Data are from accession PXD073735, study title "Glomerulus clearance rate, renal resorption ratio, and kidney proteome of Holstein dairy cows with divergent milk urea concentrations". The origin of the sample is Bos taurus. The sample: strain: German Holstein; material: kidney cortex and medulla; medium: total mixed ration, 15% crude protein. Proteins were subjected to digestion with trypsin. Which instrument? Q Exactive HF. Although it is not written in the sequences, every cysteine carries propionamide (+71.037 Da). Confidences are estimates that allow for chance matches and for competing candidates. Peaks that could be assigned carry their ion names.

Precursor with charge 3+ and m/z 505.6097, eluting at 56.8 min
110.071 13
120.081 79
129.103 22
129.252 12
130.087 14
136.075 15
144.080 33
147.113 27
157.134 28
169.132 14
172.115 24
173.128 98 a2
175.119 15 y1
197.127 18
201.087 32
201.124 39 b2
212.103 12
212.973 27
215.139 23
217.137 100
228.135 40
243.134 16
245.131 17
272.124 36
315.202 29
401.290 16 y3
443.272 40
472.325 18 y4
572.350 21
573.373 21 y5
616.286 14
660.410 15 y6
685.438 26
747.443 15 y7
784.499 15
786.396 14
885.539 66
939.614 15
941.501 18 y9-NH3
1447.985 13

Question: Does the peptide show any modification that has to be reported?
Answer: None.

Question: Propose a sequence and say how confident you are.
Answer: SLELNPNSSTALLR, 99%

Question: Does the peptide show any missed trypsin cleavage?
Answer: No, none.

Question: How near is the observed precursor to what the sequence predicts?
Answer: The calculated value is m/z 505.6106, and the resulting error is -1.8 ppm.

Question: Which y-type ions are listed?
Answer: y1, y3, y4, y5, y6 and y7.

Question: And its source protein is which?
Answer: Protein SGT1 homolog (SUGT1, Q2KIK0), residues 72 to 85.